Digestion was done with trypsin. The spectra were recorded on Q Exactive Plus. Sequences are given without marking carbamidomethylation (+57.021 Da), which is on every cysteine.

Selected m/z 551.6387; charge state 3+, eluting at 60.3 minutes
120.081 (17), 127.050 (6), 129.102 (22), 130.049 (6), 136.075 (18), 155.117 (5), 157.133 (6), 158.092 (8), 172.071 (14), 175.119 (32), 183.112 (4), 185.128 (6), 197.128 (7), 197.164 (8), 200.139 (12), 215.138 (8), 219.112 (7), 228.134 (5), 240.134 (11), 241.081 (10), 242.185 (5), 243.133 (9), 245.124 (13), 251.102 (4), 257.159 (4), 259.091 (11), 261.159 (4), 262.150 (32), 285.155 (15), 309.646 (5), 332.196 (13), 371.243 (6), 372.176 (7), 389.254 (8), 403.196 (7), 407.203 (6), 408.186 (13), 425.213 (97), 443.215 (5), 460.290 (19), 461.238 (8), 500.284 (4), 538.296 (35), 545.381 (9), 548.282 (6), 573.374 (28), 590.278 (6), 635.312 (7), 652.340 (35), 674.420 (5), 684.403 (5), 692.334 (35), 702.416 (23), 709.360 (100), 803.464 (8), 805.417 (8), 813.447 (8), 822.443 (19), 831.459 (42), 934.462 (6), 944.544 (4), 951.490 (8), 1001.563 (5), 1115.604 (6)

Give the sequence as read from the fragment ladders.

Neutral precursor mass: 1651.894 Da, from m/z 551.6387 at charge 3+.

y series, C-terminal residue first, counted from water plus a proton (19.018):
y1 175.119: +156.101 = R
y2 262.150: +87.031 = S
y3 425.213: +163.063 = Y
y4 538.296: +113.083 = L/I
y5 652.340: +114.044 = N
y6 709.360: +57.020 = G
y7 822.443: +113.083 = L/I
y8 951.490: +129.047 = E
Subtracting the last y ion from MH+: 701.41 = a gap that this step does not resolve

b ladder as read from the N-terminus, with a proton (1.007) as the base:
b2 242.185: +241.178 = possibly K + L/I
b3 389.254: +147.069 = F
b4 460.290: +71.036 = A
b5 573.374: +113.084 = L/I
b6 702.416: +129.042 = E
b7 831.459: +129.043 = E
b8 944.544: +113.085 = L/I
b9 1001.563: +57.019 = G
b10 1115.604: +114.041 = N

These steps get as far as [241.178 Da]FALEELGNLYSR, leaving the gaps open. Each L may be isoleucine.

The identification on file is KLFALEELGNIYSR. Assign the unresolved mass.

The gap of 241.178 is KL, calculated 241.179.
Peptide mass: 1651.893 Da (calculated).

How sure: high, 99%
Peaks accounted for: y1 +R = 175.119, y2 +S = 262.150, y3 +Y = 425.213, y4 +I = 538.296, y5 +N = 652.340, y6 +G = 709.360, y7 +L = 822.443, y8 +E = 951.490, b2 +KL = 242.185, b3 +F = 389.254, b4 +A = 460.290, b5 +L = 573.374, b6 +E = 702.416, b7 +E = 831.459, b8 +L = 944.544, b9 +G = 1001.563, b10 +N = 1115.604, y1-17 = 158.092, y2-17 = 245.124, y3-18 = 407.203, y3-17 = 408.186, y5-17 = 635.312, y6-17 = 692.334, y7-17 = 805.417, y8-17 = 934.462, b3-18 = 371.243, b6-18 = 684.403, b7-18 = 813.447, a5 = 545.381, a6 = 674.420, a7 = 803.464, internal-AL-28 = 157.133, internal-GN = 172.071, internal-AL = 185.128, internal-NI-28 = 200.139, internal-LE-28 = 215.138, internal-FA = 219.112, internal-NI = 228.134, internal-EE-18 = 241.081, internal-LE = 243.133, internal-YS = 251.102, internal-EE = 259.091, internal-LF = 261.159, internal-LGN = 285.155, internal-LFA = 332.196, internal-LEE = 372.176, internal-ALEE = 443.215, internal-FALE = 461.238, Imm-F = 120.081, Imm-Y = 136.075